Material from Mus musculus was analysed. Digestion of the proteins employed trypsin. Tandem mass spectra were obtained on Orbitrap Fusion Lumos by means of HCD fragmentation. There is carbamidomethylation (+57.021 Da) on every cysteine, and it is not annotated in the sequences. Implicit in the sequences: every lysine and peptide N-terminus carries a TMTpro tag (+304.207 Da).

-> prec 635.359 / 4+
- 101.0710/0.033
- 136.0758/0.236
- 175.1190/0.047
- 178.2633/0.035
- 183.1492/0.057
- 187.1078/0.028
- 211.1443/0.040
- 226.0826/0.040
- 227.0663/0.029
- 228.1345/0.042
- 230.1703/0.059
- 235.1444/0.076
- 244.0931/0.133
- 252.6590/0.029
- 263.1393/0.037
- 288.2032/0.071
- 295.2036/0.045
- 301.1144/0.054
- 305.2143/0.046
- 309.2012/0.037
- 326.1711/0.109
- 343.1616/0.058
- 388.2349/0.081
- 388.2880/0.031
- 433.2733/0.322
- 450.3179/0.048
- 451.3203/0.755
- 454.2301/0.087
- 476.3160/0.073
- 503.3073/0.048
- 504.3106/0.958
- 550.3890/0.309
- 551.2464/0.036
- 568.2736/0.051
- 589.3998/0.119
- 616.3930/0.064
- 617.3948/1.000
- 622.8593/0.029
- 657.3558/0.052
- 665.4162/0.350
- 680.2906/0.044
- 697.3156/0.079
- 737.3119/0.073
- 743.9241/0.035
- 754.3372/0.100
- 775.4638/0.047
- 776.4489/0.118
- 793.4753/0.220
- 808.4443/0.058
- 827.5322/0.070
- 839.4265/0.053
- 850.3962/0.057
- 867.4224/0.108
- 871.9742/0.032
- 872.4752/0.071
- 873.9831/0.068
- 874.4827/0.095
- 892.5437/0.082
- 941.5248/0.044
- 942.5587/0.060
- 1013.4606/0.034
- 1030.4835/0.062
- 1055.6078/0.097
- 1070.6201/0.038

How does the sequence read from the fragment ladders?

The precursor at m/z 635.359, charge 4+, has a neutral mass of 2537.407 Da.

The y-ion series, read from the C-terminus, with a start of 19.018 (water plus a proton):
y1 451.3203: +432.3025 = K(+304.21)
y2 550.3890: +99.0687 = V
y3 665.4162: +115.0272 = D
y4 793.4753: +128.0591 = Q
y5 892.5437: +99.0684 = V
y6 1055.6078: +163.0641 = Y
Intact peptide (MH+) less the final y ion: 1482.81 = an open gap

From a start of one proton (1.007), the b ions read from the N-terminal end:
b1 433.2733: +432.2660 = Q with the terminal +304.21
b2 504.3106: +71.0373 = A
b3 617.3948: +113.0842 = L/I
b5 827.5322: +210.1374 = maybe L/I + P; order not shown
b6 942.5587: +115.0265 = D
b7 1070.6201: +128.0614 = Q

b 1070.6201 plus y 1055.6078 differs from the neutral mass plus two protons by 413.19 = an open gap

Sequence with mass gaps: QAL[gap 210.1374]DQ[gap 413.19]YVQDVK. Leu and Ile weigh the same, so both are written L.

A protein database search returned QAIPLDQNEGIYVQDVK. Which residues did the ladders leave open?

Gap 210.1374 -> PL (210.137)
Gap 413.19 -> NEGI (413.191)
Calculated mass 2537.399 Da; observed 2537.407 Da.

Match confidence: 0.99
Interpreted peaks:
ion	m/z
y1 +K	451.3203
y2 +V	550.3890
y3 +D	665.4162
y4 +Q	793.4753
y5 +V	892.5437
y6 +Y	1055.6078
b1 +Q	433.2733
b2 +A	504.3106
b3 +I	617.3948
b5 +PL	827.5322
b6 +D	942.5587
b7 +Q	1070.6201
y4-H2O	775.4638
y4-NH3	776.4489
y4-H2O 2+	388.2349
a2	476.3160
a3	589.3998
IP-CO internal	183.1492
IP internal	211.1443
VQ internal	228.1345
YV-CO internal	235.1444
DQ internal	244.0931
YV internal	263.1393
NEG internal	301.1144
PLD internal	326.1711
VQD internal	343.1616
PLDQ internal	454.2301
PLDQN internal	568.2736
PLDQNE internal	697.3156
imm(Q)	101.0710
imm(Y)	136.0758
whole tag	305.2143